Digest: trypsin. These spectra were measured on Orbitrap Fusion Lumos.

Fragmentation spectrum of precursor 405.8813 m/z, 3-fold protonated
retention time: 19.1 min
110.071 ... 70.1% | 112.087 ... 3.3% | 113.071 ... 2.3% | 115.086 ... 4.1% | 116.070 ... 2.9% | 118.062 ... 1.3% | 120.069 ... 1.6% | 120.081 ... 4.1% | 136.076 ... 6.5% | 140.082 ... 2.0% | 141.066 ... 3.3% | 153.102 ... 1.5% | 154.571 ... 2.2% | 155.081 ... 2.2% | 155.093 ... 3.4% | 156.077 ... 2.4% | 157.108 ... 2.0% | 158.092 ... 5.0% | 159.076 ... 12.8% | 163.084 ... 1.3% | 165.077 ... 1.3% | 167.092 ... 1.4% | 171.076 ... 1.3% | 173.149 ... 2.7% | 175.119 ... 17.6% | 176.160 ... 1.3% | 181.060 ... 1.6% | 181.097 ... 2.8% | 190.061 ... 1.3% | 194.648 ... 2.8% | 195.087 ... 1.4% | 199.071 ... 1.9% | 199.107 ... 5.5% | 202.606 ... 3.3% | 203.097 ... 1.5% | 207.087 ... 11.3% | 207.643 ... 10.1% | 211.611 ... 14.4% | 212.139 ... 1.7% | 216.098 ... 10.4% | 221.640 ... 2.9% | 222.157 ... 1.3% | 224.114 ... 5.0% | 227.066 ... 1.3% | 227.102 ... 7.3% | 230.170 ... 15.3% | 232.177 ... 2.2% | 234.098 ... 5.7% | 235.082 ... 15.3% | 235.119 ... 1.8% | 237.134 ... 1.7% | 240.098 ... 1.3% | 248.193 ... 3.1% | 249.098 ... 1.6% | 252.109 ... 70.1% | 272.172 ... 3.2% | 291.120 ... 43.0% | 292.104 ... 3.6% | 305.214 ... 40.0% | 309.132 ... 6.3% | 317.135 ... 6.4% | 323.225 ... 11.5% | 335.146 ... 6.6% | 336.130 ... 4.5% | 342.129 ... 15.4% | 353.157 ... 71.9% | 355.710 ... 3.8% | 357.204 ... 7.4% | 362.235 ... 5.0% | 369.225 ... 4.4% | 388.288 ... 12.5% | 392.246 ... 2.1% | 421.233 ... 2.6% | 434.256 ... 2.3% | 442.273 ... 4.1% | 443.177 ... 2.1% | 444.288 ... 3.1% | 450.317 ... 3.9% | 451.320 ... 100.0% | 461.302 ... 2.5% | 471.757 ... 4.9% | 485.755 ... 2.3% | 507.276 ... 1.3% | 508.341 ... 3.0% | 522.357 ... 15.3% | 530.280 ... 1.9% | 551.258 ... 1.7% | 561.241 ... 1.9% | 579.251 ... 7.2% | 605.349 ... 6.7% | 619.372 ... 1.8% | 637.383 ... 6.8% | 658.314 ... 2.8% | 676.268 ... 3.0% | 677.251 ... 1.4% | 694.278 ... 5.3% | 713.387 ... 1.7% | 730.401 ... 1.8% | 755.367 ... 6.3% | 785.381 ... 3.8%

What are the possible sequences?
1) HNTPEDAK(+304.21) 98%

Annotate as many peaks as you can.
y1	451.320
b3	353.157
b2	252.109
imm. H	110.071
tag ion	305.214
int PED	342.129
y2	522.357
b2-NH3	235.082
int NT	216.098
int PE	227.102
b5	579.251
y3	637.383
b3-H2O	335.146
b2-H2O	234.098
int TP	199.107
b6	694.278
a2	224.114
b3-NH3	336.130
b6-H2O	676.268
int TP-H2O	181.097
int TPED	443.177
b5-H2O	561.241
y3-H2O	619.372
a5	551.258
b6-NH3	677.251

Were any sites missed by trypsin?
It has none.